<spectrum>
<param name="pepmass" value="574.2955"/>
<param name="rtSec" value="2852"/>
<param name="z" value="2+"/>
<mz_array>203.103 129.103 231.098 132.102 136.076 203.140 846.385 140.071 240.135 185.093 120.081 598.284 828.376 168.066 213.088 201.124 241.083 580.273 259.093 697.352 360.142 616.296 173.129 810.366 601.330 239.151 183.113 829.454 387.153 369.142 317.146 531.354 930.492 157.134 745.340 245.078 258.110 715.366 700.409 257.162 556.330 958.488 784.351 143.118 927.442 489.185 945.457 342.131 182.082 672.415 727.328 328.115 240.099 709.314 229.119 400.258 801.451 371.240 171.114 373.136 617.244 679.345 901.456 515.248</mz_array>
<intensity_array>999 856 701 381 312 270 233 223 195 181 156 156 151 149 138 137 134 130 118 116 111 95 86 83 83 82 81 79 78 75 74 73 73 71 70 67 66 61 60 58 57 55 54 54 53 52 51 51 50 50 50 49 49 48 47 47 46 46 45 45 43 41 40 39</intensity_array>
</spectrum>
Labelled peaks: 132.102 (y1) | 143.118 (int VA-28) | 171.114 (int VA) | 173.129 (int TV-28) | 183.113 (int TV-18) | 201.124 (int TV) | 203.103 (a2) | 203.140 (y2) | 213.088 (b2-18) | 231.098 (b2) | 240.099 (int EQ-18) | 241.083 (int EE-18) | 257.162 (int QK) | 258.110 (int EQ) | 259.093 (int EE) | 342.131 (b3-18) | 360.142 (b3) | 369.142 (int EEQ-18) | 387.153 (int EEQ) | 400.258 (int KTVA) | 489.185 (b4) | 515.248 (int EEQK) | 531.354 (y5) | 617.244 (b5) | 727.328 (b6-18) | 745.340 (b6) | 828.376 (b7-18) | 846.385 (b7) | 927.442 (b8-18) | 945.457 (b8)
Peptide call: TEEEQKTVAL
Match confidence: 0.99
Could also be: none in contention
Modifications: none; Molecular formula: C48H82N12O20; Theoretical neutral mass: 1146.5768 Da; Explained intensity: 53%; Backbone bonds with an ion: 8 of 9; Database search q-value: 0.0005; Source protein: GTPase IMAP family member 7 (GIMAP7, Q8NHV1); Measured neutral mass: 1146.576 Da; Residues the ladder does not order: T1-E2

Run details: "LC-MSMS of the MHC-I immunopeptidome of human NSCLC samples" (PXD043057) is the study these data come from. Sampled organism(s): Homo sapiens. Recorded for this sample: material: lung tumor tissue; clinical group: non-small cell lung carcinoma; extract: MHC class I immunoprecipitation (W6/32), eluted peptides. Protease: none. Acquisition was done on orbitrap.